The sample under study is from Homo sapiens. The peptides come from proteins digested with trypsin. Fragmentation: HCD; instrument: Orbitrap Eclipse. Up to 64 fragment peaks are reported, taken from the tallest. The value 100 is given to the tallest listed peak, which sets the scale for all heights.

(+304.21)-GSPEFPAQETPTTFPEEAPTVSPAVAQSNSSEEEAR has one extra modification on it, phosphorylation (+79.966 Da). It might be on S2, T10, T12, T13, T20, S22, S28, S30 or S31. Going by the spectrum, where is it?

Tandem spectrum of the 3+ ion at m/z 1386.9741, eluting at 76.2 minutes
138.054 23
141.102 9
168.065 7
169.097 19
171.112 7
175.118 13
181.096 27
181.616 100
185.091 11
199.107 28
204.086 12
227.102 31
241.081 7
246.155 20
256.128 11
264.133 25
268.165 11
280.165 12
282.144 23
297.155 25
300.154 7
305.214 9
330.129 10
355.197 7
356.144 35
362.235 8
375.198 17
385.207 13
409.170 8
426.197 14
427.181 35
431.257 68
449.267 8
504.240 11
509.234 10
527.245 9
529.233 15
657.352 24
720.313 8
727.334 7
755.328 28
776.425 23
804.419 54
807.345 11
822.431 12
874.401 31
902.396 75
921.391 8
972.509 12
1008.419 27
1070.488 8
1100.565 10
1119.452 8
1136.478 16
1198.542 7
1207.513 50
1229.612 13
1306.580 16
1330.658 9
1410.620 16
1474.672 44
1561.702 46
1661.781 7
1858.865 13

The location is S2: (+304.21)-GS(+79.97)PEFPAQETPTTFPEEAPTVSPAVAQSNSSEEEAR. The ions b_2 at 529.233, b_4 at 755.328 and b_5 at 902.396 fit S2 and not T10. Modification at S2 explains b_2 at 529.233, b_4 at 755.328 and b_5 at 902.396; modification at T12 does not. Judged by b_2 at 529.233, b_4 at 755.328 and b_5 at 902.396, the fit is to S2 and not to T13.

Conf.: secure
Peak identities: 141.10 -> internal PA-CO; 169.10 -> internal PA; 171.11 -> internal AV; 175.12 -> y_1; 181.10 -> internal TP-H2O; 185.09 -> internal SP; 199.11 -> internal TP; 227.10 -> internal PE; 246.16 -> y_2; 256.13 -> internal SPA; 268.17 -> internal PAV; 282.14 -> internal TPT-H2O; 297.16 -> internal PAQ; 300.15 -> internal TPT; 305.21 -> whole tag; 330.13 -> internal EEA; 355.20 -> internal VSPA; 356.14 -> internal PEE; 362.24 -> b_1; 375.20 -> y_3; 385.21 -> internal PTVS; 426.20 -> internal PAQE; 427.18 -> internal PEEA; 431.26 -> b_2-H3PO4; 504.24 -> y_4; 527.25 -> internal PAQET; 529.23 -> b_2; 657.35 -> b_4-H3PO4; 720.31 -> y_6; 727.33 -> a_4; 755.33 -> b_4; 804.42 -> b_5-H3PO4; 807.35 -> y_7; 874.40 -> a_5; 902.40 -> b_5; 921.39 -> y_8; 972.51 -> b_7-H3PO4; 1008.42 -> y_9; 1070.49 -> b_7; 1100.57 -> b_8-H3PO4; 1119.45 -> y_10-NH3; 1136.48 -> y_10; 1198.54 -> b_8; 1207.51 -> y_11; 1229.61 -> b_9-H3PO4; 1306.58 -> y_12; 1330.66 -> b_10-H3PO4; 1410.62 -> b_10-H2O; 1474.67 -> y_14; 1561.70 -> y_15; 1858.87 -> y_18